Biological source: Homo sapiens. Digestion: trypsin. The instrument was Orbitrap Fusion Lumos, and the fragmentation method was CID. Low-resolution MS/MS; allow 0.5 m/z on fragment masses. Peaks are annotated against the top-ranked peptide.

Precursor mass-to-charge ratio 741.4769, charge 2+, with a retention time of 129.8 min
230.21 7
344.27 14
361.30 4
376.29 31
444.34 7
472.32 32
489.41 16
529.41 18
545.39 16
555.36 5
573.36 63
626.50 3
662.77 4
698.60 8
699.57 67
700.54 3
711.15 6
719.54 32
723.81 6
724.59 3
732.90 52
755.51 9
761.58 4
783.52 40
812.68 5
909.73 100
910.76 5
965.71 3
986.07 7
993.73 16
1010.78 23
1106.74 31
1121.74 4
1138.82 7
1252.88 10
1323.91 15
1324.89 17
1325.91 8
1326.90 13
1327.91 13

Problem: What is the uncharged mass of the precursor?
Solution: In daltons, 1480.939, from (m/z − 1.00728) × 2.

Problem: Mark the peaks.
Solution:
344.27  b1
376.29  y1
444.34  a2
472.32  b2
489.41  y2
545.39  a3
555.36  b3-H2O
573.36  b3
699.57  y4
700.54  y4 M+1
732.90  p-H2O++
755.51  a5
783.52  b5
812.68  y5
909.73  y6
910.76  y6 M+1
965.71  a7
993.73  b7 or y7-NH3
1010.78  y7
1106.74  b8
1121.74  y8-NH3
1138.82  y8

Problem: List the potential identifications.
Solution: [TMT6plex]-NQTPLPLIK[TMT6plex], probability 99%